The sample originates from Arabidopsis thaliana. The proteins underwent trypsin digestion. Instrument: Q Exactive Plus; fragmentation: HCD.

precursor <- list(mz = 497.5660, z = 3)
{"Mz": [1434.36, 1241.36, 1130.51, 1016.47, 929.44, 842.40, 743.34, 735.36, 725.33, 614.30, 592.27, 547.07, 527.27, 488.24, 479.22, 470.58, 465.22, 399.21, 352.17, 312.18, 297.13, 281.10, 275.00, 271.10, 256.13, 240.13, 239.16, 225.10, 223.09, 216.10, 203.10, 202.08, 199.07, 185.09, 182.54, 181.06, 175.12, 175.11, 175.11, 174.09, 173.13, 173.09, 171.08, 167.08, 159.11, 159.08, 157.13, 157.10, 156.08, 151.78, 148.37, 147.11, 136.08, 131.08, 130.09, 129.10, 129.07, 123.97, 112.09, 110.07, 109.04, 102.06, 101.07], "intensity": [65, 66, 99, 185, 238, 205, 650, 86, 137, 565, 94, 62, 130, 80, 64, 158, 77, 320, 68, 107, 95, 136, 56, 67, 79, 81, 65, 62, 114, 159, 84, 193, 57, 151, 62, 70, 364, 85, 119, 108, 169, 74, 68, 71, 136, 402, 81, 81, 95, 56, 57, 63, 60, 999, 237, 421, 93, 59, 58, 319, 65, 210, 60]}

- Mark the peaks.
  * 175.12 = y1
* 312.18 = y2
* 399.21 = y3
* 527.27 = y4
* 614.30 = y5
* 743.34 = y6
* 842.40 = y7
* 929.44 = y8
* 465.22 = y8++
* 1016.47 = y9
* 1130.51 = y10
* 159.08 = b2
* 725.33 = y6-H2O
* 131.08 = a2
* 173.09 = internal-AT
* 174.09 = internal-NS-CO
* 175.11 = internal-TT-CO
* 185.09 = internal-TT-H2O
* 202.08 = internal-NS
* 203.10 = internal-TT
* 216.10 = internal-TN
* 225.10 = internal-SH
* 101.07 = Q immonium
* 102.06 = E immonium
* 110.07 = H immonium
* 112.09 = R-NH3 immonium

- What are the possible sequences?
  - SATTNSSVESQSHR (confidence 99%)

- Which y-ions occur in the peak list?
  y1, y2, y3, y4, y5, y6, y7, y8, y9 and y10.

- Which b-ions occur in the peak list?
  b2.